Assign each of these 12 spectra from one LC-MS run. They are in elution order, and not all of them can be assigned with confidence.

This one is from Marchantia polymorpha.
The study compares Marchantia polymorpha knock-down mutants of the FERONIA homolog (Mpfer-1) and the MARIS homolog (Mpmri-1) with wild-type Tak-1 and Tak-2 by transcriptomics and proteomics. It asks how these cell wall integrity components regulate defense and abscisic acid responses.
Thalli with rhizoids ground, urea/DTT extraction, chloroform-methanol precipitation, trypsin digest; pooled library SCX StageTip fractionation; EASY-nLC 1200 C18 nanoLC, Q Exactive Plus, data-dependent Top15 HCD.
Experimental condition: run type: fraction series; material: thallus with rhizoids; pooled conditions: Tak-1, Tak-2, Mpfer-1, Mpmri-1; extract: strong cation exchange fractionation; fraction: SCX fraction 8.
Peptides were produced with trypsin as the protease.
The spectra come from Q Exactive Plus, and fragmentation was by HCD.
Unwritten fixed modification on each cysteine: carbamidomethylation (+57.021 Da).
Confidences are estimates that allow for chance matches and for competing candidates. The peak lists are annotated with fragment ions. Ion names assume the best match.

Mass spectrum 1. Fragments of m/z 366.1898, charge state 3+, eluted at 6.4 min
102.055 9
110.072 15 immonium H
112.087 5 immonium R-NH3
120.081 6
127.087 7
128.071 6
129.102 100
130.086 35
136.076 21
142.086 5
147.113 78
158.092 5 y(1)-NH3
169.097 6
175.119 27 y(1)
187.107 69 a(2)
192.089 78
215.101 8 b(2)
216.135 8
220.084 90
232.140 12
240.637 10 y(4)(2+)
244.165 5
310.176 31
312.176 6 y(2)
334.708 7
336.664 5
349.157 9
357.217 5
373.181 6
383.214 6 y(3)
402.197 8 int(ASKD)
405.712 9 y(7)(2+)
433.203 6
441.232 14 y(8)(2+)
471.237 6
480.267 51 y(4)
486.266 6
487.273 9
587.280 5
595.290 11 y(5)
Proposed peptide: DVASKDPAHR with an M+1 precursor
How sure: 0.99

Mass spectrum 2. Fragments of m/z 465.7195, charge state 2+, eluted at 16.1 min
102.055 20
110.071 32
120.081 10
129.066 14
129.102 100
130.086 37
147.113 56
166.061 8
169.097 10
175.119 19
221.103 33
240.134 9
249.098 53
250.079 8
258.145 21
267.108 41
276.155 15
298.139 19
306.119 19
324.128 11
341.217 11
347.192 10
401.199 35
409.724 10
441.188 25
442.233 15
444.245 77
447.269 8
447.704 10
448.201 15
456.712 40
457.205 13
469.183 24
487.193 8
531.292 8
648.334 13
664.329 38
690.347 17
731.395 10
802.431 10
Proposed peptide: no reliable match

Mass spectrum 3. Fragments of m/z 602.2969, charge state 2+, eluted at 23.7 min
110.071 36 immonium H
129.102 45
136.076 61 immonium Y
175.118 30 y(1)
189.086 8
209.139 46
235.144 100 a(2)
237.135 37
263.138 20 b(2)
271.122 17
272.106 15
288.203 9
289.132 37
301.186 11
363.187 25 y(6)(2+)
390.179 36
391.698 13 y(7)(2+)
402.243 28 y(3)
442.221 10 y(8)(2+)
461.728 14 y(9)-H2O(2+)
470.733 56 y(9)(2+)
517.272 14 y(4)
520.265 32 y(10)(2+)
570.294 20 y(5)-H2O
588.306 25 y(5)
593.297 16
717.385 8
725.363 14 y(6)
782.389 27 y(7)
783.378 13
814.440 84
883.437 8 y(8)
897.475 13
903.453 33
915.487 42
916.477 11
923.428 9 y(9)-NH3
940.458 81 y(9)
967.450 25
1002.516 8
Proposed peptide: YVGTGHADLNR with an M+1 precursor
How sure: 0.90

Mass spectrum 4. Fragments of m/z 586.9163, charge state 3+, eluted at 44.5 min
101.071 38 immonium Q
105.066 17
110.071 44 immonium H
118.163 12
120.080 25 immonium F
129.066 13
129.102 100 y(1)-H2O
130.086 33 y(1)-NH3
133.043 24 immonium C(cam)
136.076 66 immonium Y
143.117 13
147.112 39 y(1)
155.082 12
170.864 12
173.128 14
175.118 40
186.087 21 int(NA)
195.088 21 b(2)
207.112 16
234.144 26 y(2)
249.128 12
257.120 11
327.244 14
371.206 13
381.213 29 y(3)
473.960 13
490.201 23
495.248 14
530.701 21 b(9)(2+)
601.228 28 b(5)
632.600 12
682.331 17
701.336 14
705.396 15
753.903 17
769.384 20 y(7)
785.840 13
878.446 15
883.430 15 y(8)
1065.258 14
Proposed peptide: HGDYQCNNAM[+15.9949]GIFSK with an M+1 precursor
How sure: 0.98

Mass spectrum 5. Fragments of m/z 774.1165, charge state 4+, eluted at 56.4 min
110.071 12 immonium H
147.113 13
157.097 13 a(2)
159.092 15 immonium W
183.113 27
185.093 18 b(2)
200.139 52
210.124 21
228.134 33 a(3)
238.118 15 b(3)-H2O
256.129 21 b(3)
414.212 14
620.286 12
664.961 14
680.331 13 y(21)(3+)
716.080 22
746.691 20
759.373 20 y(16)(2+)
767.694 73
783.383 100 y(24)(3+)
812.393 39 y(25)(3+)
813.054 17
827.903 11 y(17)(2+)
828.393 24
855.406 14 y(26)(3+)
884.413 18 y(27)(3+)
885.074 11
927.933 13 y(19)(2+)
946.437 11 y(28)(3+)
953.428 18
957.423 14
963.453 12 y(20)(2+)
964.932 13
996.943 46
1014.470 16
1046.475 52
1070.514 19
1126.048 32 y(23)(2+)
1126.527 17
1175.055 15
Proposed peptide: PSAWSESPPDLAAEHGSANNSAAGSATRPTR with an M+1 precursor
How sure: 0.90

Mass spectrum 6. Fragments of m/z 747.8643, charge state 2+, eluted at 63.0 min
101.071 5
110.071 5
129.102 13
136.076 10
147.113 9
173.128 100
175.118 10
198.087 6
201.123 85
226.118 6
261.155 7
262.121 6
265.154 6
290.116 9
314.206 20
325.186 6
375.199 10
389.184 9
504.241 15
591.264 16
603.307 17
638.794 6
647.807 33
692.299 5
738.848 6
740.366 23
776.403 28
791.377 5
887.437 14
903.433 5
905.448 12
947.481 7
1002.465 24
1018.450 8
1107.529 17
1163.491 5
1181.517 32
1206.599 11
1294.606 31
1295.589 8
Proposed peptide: unidentified

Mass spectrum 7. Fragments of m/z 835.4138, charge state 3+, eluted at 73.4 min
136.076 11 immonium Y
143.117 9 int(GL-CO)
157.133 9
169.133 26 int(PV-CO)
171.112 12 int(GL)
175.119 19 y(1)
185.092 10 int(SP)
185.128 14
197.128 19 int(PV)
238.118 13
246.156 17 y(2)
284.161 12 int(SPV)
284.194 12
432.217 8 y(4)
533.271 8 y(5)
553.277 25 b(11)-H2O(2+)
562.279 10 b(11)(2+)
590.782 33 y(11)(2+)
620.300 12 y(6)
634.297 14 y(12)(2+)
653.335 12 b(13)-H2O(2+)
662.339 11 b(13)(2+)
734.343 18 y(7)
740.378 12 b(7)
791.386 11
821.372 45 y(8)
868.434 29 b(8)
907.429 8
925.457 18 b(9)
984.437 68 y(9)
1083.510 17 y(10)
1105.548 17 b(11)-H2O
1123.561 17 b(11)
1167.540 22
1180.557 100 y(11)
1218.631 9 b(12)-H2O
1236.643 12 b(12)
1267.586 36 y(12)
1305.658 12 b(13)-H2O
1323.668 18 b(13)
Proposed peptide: MTSLHGLQGPTISPVYSNSTGEAR with an M+1 precursor
How sure: 0.99

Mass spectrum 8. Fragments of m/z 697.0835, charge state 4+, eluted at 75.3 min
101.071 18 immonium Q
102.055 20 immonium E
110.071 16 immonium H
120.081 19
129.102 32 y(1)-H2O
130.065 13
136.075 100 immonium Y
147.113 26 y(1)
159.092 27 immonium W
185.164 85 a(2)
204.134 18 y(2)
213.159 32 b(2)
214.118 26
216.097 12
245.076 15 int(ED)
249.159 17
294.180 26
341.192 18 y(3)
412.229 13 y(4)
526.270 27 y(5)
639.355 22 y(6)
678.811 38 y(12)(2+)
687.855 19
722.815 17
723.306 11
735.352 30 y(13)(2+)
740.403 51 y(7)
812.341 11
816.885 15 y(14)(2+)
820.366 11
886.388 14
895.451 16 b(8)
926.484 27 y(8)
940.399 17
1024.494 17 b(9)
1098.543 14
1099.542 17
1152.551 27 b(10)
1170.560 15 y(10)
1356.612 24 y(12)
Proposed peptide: VLSTHVEEEQYLGEDEWTINAHGK with an M+1 precursor
How sure: 0.99

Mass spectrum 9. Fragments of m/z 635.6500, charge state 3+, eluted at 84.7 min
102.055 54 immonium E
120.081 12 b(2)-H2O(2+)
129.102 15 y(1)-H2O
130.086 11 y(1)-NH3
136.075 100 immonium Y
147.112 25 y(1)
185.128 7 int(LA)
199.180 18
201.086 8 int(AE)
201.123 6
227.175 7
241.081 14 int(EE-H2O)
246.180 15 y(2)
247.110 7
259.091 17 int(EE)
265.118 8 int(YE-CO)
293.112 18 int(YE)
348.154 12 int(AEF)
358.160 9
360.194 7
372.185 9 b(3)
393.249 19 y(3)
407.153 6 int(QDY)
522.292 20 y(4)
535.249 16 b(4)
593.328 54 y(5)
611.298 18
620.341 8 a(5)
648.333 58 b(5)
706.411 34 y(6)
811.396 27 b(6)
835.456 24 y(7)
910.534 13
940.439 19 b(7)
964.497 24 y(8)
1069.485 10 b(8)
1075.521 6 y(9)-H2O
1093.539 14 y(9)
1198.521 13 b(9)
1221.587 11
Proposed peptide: KQDYIYEEELAEFVK with an M+1 precursor
How sure: 0.99

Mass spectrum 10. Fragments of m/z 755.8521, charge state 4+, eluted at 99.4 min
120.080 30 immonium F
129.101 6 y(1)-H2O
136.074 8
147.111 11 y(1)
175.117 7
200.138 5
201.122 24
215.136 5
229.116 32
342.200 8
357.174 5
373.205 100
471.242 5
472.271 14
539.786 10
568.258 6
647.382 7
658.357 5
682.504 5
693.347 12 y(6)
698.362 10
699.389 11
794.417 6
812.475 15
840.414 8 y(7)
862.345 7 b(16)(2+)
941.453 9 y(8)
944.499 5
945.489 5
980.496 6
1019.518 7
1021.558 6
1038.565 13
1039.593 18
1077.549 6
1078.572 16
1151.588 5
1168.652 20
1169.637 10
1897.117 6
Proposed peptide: DAM[+15.9949]ETTSQSGDRDLAEELLTFFVDQGK with an M+1 precursor
How sure: 0.60
Also possible: anything else, 0.40

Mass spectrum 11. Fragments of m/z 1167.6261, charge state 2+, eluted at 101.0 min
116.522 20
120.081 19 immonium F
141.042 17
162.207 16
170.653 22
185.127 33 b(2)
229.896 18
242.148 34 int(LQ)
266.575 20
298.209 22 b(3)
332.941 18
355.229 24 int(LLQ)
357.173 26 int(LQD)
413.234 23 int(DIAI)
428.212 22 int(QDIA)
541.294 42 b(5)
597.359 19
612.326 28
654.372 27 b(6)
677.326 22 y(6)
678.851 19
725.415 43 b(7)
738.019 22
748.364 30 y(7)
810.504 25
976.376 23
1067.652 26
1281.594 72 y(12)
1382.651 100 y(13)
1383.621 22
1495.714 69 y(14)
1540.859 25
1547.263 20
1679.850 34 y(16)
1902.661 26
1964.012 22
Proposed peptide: ALLQDIAILTGSEFLANDLGMK with an M+1 precursor
How sure: 0.90

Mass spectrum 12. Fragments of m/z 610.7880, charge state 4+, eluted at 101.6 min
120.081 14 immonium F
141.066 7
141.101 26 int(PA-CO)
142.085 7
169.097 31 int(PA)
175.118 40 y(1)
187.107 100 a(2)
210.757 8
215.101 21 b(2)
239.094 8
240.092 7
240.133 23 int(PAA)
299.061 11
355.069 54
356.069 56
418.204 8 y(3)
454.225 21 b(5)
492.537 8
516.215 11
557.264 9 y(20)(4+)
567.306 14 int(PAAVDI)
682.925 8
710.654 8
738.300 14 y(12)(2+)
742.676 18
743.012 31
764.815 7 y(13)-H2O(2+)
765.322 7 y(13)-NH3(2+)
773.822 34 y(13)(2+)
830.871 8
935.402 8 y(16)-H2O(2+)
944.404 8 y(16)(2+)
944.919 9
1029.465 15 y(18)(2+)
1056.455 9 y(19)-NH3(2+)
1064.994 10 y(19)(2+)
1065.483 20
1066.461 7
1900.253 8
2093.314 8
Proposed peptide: DVPAAVDILADILQNSSFDQDR plus a calcium ion in place of two protons (+37.947 Da), site not determined
How sure: 0.40
Also possible: anything else, 0.60